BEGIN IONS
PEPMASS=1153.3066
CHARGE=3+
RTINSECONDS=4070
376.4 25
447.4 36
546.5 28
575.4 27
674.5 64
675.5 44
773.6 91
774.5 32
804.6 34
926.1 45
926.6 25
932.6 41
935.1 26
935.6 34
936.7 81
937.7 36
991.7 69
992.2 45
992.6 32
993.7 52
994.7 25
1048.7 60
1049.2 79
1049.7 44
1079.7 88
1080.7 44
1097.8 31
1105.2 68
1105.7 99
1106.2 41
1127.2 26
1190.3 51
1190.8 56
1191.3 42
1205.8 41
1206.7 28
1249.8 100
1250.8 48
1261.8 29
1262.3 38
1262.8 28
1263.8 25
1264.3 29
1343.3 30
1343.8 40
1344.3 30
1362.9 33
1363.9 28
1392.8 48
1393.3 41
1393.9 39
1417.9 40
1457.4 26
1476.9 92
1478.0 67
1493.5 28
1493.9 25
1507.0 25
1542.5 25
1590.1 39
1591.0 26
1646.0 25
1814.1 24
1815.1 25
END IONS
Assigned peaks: 376.4 y1; 447.4 y2; 546.5 y3; 675.5 y4; 804.6 y5; 932.6 y6; 1079.7 y7; 1249.8 y9; 1362.9 y10; 1476.9 y11; 1590.1 y12; 1814.1 y14; 1127.2 y18++; 1261.8 y21++; 1343.3 y22++; 575.4 b3; 674.5 b4; 773.6 b5; 936.7 b6; 993.7 b7; 1205.8 b9; 1417.9 b11; 935.1 b15++; 991.7 b16++; 1048.7 b17++; 1105.2 b18++; 1190.3 b20++; 774.5 b5 isotope; 937.7 b6 isotope; 994.7 b7 isotope; 1080.7 y7 isotope; 1206.7 b9 isotope; 1250.8 y9 isotope; 1363.9 y10 isotope; 1478.0 y11 isotope; 1591.0 y12 isotope; 1815.1 y14 isotope
Ranking:
1. [TMT6plex]-MITVVYGPDLVNISHLNLVAFQEEVAK[TMT6plex], probability 99%
Modified residues: a TMT 6/10/11-plex tag on the N-terminus and a TMT 6/10/11-plex tag on K27 | Formula: C153[13C]8H259N35[15N]2O44S | Theoretical neutral mass: 3456.9096 Da | Explained intensity: 62% | Species: Mus musculus | Observed mass: 3456.898 Da | Order not fixed by the main ion series: M1-T3, P8-D9, L10-V11, N12-I13, S14-H15, V19-A20

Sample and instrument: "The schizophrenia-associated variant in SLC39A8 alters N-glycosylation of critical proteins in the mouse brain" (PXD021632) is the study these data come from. The sample analysed here came from Mus musculus. Conditions of this sample: material: cerebral cortex; time: adult; extract: N-glycopeptides (HILIC and multi-lectin enrichment, PNGase F deglycosylated); fraction: 14. Proteins were proteolysed with trypsin. Note that the data were acquired on Orbitrap Fusion Lumos with CID fragmentation. MS2 resolution: low (0.5 m/z tolerance).